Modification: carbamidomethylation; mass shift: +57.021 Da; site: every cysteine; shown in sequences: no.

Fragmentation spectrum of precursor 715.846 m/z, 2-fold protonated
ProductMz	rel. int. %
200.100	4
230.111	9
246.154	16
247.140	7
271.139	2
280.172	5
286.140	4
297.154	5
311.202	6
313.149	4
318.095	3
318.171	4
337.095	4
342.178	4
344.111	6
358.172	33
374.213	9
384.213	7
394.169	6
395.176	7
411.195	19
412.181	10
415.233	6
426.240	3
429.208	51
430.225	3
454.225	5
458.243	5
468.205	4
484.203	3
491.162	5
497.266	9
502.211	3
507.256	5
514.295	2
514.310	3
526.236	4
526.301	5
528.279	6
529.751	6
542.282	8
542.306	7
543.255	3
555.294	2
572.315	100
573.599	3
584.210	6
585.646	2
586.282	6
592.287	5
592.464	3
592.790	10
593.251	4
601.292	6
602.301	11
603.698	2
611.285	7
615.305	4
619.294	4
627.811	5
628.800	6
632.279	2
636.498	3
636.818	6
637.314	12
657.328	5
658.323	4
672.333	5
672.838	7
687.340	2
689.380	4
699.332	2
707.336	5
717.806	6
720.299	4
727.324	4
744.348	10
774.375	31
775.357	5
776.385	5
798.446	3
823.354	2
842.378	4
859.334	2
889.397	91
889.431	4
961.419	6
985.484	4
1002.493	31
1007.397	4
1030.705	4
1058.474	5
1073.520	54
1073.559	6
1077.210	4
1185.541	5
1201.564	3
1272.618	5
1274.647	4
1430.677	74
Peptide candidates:
  SAAQALDSDPTQAR (0.99)
Mods: none; Intensity explained: 67%; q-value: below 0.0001; Organism: Caulobacter vibrioides; Precursor neutral mass: 1429.677 Da
Peak labels:
int AQ: 200.10
b3: 230.11
y2: 246.15
int AAQ: 271.14
int DSD: 318.10
int AAQA: 342.18
b4: 358.17
y3: 374.21
b5-H2O: 411.20
b5-NH3: 412.18
b5: 429.21
y4-NH3: 458.24
y5-NH3: 555.29
y5: 572.32
y11-H2O^2+: 592.29
y11-NH3^2+: 592.79
y11^2+: 601.29
y12-H2O^2+: 627.81
y12^2+: 636.82
b7: 657.33
y13^2+: 672.33
y13^2+ 13C: 672.84
y6: 687.34
p-NH3^2+: 707.34
b8-NH3: 727.32
b8: 744.35
y7: 774.38
y8: 889.40
y9: 1002.49
y10: 1073.52
b12: 1185.54
y11: 1201.56
y12: 1272.62
p: 1430.68

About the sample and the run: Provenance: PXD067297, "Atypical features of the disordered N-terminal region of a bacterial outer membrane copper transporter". Sample from Caulobacter vibrioides NA1000. Recorded for this sample: strain: NA1000; medium: PYE. The digestion used trypsin. MS used: timsTOF Pro.